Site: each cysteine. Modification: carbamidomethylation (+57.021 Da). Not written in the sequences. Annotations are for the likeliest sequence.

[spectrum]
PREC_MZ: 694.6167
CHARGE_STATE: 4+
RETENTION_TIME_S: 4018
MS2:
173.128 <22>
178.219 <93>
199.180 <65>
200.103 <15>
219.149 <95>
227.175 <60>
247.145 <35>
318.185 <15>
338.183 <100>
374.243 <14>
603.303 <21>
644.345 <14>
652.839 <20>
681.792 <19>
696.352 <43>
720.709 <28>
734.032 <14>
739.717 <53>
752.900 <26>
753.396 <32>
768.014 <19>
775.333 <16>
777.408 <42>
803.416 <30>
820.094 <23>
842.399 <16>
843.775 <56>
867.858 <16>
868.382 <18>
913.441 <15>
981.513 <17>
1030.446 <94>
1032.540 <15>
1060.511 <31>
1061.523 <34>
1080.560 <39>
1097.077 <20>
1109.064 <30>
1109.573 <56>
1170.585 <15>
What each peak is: 338.18 = y2; 219.15 = a2; 1109.57 = y19++ isotope; 843.78 = y23+++; 739.72 = y19+++; 696.35 = y12++; 777.41 = y20+++; 1080.56 = y18++; 247.15 = b2; 753.40 = y13++ isotope; 1109.06 = y19++; 803.42 = y14++; 720.71 = y18+++; 752.90 = y13++; 820.09 = y22+++; 603.30 = y10++; 652.84 = y11++; 981.51 = y16++; 200.10 = int. AGA; 318.19 = b3
Proposed sequence: FVAGALGPTNK(gg)TLSVSPSVERPDYR (confidence 0.99)
Mods: a diglycine remnant of ubiquitin on K11; Molecular formula: C122H195N35O39; Error: +0.9 ppm; Intensity explained: 56%; Backbone bonds with an ion: 12 of 24; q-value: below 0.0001; Taxon: Homo sapiens; Precursor neutral mass: 2774.438 Da; Residues the ladder does not order: F1-V2, G4-A5, P8-T9, N10-K11, S16-D23, Y24-R25

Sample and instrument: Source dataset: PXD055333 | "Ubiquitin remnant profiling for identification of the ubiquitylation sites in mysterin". The sample comes from Homo sapiens. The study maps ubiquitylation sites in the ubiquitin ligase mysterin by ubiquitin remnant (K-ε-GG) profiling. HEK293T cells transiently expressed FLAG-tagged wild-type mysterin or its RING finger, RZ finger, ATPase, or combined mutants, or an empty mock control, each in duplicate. The sample: strain: HEK293T; material: cells; extract: K-ε-GG ubiquitin remnant peptide enrichment. The protein sample was treated with trypsin for digestion. Instrument and fragmentation method: Orbitrap Fusion Lumos, HCD.